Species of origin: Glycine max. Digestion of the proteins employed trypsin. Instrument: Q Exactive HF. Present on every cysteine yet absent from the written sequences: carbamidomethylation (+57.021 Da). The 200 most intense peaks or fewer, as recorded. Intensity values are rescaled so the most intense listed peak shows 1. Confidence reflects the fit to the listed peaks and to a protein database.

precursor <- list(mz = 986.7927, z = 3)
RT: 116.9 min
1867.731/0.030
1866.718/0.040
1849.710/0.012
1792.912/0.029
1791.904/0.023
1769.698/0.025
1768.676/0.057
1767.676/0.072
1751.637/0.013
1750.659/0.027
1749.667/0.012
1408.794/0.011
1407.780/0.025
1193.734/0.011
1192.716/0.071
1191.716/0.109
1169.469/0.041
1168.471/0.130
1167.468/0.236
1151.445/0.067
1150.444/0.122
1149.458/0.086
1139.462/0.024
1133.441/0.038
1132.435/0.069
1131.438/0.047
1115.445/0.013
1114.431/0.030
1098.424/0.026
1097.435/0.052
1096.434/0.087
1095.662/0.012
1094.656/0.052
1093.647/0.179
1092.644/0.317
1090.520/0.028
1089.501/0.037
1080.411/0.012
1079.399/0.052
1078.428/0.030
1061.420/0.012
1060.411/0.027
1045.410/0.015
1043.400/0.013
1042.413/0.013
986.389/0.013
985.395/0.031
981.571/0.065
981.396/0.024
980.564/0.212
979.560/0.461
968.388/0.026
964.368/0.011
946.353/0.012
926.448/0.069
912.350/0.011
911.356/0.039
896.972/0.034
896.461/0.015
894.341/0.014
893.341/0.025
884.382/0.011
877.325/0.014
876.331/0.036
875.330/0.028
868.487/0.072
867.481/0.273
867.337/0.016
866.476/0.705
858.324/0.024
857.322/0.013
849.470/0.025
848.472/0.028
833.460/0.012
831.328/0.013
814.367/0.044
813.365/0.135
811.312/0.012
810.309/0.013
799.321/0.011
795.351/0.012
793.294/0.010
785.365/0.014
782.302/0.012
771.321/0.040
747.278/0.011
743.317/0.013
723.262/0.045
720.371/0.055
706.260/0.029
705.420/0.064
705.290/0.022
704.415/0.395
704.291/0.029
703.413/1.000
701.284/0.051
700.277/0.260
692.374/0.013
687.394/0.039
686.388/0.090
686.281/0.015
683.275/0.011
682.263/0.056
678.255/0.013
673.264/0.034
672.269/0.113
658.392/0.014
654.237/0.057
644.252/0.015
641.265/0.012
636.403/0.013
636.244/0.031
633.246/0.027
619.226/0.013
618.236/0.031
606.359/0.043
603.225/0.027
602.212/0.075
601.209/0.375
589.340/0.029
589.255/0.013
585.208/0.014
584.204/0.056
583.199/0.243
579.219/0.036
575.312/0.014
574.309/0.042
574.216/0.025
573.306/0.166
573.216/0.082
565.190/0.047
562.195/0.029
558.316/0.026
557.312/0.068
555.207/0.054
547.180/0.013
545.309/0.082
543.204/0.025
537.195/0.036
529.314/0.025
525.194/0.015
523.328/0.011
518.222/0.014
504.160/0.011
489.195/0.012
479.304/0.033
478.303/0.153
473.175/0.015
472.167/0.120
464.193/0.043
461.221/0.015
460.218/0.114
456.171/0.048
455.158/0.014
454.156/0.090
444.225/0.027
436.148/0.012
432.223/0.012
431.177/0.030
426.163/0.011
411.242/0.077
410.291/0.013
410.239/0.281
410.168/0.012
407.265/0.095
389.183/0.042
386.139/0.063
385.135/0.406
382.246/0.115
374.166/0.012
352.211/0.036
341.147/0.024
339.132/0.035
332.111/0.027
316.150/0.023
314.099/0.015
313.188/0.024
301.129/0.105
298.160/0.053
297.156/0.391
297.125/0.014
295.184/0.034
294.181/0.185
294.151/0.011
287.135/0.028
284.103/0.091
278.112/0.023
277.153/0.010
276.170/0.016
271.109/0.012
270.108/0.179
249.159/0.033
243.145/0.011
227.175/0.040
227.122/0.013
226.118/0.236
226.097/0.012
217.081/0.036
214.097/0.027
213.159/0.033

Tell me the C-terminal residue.
K (lysine).

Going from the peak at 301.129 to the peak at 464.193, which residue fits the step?
The interval measures 163.064 and matches tyrosine (Y), residue mass 163.063.

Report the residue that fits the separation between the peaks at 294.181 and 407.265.
Taking the difference yields 113.084, in agreement with leucine or isoleucine (L/I), residue mass 113.084.

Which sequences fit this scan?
{"WNYDGSSTGQAPGDDSEVILYPQAIFK": 0.90}

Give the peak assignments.
internal VI 213.159 | internal SE 217.081 | internal PQ 226.118 | internal PQ 13C 227.122 | internal IL 227.175 | internal PGD 270.108 | internal PGD 13C 271.109 | y2-H2O 276.170 | y2-NH3 277.153 | internal NY 278.112 | b2-NH3 284.103 | internal TGQ 287.135 | y2 294.181 | y2 13C 295.184 | internal QAP 297.156 | internal QAP 13C 298.160 | b2 301.129 | internal QAI 313.188 | internal DSE-H2O 314.099 | internal SEV 316.150 | internal DSE 332.111 | internal APGD 341.147 | y6++ 352.211 | internal STGQ 374.166 | internal PGDD 385.135 | internal PGDD 13C 386.139 | internal YPQ 389.183 | y3 407.265 | internal PQAI 410.239 | internal PQAI 13C 411.242 | internal DSEV 431.177 | internal YPQA 460.218 | internal YPQA 13C 461.221 | b3 464.193 | internal PGDDS 472.167 | y4 478.303 | y4 13C 479.304 | b4-NH3 562.195 | b4 579.219 | y5-NH3 589.340 | internal PGDDSE 601.209 | internal PGDDSE 13C 602.212 | y5 606.359 | b5-H2O 618.236 | b5 636.244 | y6-NH3 686.388 | y6-NH3 13C 687.394 | y6 703.413 | y6 13C 704.415 | y6 13C2 705.420 | b7 810.309 | b7 13C 811.312 | y7 866.476 | y7 13C 867.481 | y7 13C2 868.487 | b8-H2O 893.341 | b8-H2O 13C 894.341 | y16++ 896.461 | b8 911.356 | y8 979.560 | y8 13C 980.564 | y8 13C2 981.571 | b10-H2O 1078.428 | b10-NH3 1079.399 | b10-NH3 13C 1080.411 | y9 1092.644 | y9 13C 1093.647 | y9 13C2 1094.656 | y9 13C3 1095.662 | b10 1096.434 | b10 13C 1097.435 | b11-H2O 1149.458 | b11-NH3 1150.444 | b11-NH3 13C 1151.445 | b11 1167.468 | b11 13C 1168.471 | b11 13C2 1169.469 | y10 1191.716 | y10 13C 1192.716 | y12 1407.780 | y12 13C 1408.794 | b17-H2O 1749.667 | b17-NH3 1750.659 | b17 1767.676 | b17 13C 1768.676 | y16 1791.904 | y16 13C 1792.912 | b18-NH3 1849.710

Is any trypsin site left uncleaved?
Zero.

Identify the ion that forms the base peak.
mz=703.413; ion=y6; description=the last 6 residues (PQAIFK), charge 1+